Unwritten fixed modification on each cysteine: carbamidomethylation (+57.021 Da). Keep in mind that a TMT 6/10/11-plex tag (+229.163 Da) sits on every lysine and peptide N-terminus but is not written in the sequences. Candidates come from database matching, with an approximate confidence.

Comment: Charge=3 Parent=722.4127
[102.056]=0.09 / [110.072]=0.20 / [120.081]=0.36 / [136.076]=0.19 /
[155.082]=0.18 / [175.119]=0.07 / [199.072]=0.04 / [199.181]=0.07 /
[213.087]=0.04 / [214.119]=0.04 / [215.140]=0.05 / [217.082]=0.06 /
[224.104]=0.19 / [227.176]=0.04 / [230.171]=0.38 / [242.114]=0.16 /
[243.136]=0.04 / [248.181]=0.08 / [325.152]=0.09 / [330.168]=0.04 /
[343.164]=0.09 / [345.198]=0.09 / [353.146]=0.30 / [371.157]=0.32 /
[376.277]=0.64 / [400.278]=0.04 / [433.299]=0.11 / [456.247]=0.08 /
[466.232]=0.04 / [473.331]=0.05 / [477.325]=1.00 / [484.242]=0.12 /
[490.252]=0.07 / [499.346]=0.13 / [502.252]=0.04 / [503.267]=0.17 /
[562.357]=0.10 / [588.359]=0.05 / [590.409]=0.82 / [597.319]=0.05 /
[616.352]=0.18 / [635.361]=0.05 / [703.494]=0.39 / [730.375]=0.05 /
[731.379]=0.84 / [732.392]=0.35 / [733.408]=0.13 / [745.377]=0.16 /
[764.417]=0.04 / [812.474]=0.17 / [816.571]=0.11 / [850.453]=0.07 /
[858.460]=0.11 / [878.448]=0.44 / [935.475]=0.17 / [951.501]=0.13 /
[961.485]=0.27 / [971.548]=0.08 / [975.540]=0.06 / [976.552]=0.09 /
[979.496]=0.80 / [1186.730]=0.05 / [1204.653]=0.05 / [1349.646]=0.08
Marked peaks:
- y(2)+, 477.33
- b(5)+, 731.38
- y(3)+, 590.41
- b(7)+, 979.50
- y(1)+, 376.28
- b(6)+, 878.45
- y(4)+, 703.49
- cleaved tag, 230.17
- immonium F, 120.08
- internal PGSE, 371.16
- b(7)-H2O+, 961.49
- internal PGS-H2O, 224.10
- b(4)+, 616.35
- internal PG, 155.08
- b(3)+, 503.27
- internal PGS, 242.11
- a(7)+, 951.50
- internal PGSEL, 484.24
- y(5)+, 816.57
- b(1)+, 345.20
- internal TPGS, 343.16
- immonium E, 102.06
- b(11)+, 1349.65
- internal LL-CO, 199.18
- a(6)+, 850.45
- internal SE, 217.08
- y(9)+, 1186.73
- internal TI, 215.14
- a(4)+, 588.36
- internal SE-H2O, 199.07
- internal EL, 243.14
- internal LL, 227.18
- internal TID, 330.17
- y(5)-NH3++, 400.28
Peptide: DGTIDFTPGSELLITK
Probability correct: 99%
Modifications: only the fixed ones
Elemental formula: C92[13C]8H163N19[15N]2O31
Calculated monoisotopic mass: 2164.2033 Da
Matched intensity: 73%
Cleavages seen: 11 of 15
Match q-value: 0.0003
Protein match: Unconventional myosin-Ic (MYO1C, O00159)
Location: 1032-1047
Observed mass: 2164.216 Da
Stretches of unproven order: G2-T3, P8-E11

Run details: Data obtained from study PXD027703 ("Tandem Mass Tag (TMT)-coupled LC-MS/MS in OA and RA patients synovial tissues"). Sampled organism(s): Homo sapiens. Sample details: run type: fraction series; material: synovial tissue; mixed groups: rheumatoid arthritis pools and osteoarthritis pools; extract: high pH reversed-phase peptide fraction. Peptides were generated by digestion with trypsin. Fragmentation by HCD; spectra measured on Q Exactive.